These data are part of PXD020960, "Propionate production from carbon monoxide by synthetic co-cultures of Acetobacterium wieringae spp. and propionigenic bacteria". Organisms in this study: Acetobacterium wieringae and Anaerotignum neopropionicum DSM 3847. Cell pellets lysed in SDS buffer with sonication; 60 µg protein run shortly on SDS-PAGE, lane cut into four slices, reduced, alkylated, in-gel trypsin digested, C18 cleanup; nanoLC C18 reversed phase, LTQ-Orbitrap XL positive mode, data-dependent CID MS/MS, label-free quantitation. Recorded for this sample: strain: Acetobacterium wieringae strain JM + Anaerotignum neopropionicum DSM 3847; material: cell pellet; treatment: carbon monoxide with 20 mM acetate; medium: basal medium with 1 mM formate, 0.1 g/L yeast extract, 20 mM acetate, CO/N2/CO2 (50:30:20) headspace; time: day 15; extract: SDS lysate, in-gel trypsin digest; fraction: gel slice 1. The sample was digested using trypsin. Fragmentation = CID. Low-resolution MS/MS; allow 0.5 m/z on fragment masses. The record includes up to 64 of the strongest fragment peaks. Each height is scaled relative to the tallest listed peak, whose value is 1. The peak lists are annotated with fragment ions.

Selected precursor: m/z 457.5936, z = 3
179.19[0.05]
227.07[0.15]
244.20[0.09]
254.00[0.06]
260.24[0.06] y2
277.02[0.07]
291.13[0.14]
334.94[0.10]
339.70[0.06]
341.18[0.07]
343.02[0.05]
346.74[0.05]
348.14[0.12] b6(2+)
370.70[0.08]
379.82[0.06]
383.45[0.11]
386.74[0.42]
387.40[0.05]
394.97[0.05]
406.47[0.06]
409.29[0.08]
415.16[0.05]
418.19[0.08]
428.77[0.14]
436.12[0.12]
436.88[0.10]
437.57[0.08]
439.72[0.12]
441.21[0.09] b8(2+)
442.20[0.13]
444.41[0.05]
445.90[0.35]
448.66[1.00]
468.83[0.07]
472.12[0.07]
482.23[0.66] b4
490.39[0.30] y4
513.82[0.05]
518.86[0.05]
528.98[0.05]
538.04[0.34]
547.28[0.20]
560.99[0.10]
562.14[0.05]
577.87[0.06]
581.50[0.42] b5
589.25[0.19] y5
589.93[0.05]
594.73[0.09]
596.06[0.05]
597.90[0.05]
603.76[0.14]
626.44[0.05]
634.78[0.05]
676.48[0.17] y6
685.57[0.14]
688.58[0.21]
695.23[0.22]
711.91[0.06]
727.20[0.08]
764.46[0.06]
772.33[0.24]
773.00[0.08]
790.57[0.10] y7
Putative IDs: {"RPEVVNSVETLK": "99%"}
Modifications: none; Intensity explained: 24%; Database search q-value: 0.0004; Source protein: Aldehyde-alcohol dehydrogenase (adhE, A0A136WFY6); Protein positions: 15-26; Taxon: Anaerotignum neopropionicum; Observed mass: 1369.759 Da; Order not fixed by the main ion series: R1-V4, E9-T10, L11-K12